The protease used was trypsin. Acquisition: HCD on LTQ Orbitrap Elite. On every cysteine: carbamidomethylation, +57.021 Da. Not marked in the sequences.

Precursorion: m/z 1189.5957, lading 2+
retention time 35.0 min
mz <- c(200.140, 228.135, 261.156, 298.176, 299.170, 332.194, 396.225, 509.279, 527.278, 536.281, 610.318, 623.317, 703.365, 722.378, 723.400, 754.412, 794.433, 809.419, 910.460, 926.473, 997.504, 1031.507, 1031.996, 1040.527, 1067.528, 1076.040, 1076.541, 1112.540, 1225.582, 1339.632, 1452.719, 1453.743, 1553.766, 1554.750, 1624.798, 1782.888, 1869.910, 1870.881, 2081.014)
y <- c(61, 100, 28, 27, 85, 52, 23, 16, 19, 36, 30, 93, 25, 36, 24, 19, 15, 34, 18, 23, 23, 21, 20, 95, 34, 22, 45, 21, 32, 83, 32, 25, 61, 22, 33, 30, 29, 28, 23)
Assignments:
- 261.156: y(2)
- 332.194: y(3)
- 536.281: y(5)
- 623.317: y(6)
- 722.378: y(7)
- 809.419: y(8)
- 910.460: y(9)
- 997.504: y(10)
- 1225.582: y(12)
- 1339.632: y(13)
- 1452.719: y(14)
- 1553.766: y(15)
- 1624.798: y(16)
- 1782.888: y(18)
- 1869.910: y(19)
- 1040.527: y(21)^2
- 1076.040: y(22)^2
- 228.135: b(2)
- 299.170: b(3)
- 396.225: b(4)
- 754.412: b(8)
- 1031.507: y(21)-H2O^2
- 1031.996: y(21)-NH3^2
- 1067.528: y(22)-NH3^2
- 200.140: a(2)
- 298.176: internal PIS
- 1076.541: y(22)^2 isotope
Possible identities:
1. NIAPISGTATINNNSTSVSGFANK - 0.99
Modifications: none; Backbone bonds with an ion: 18 of 23; Precursor neutral mass: 2377.177 Da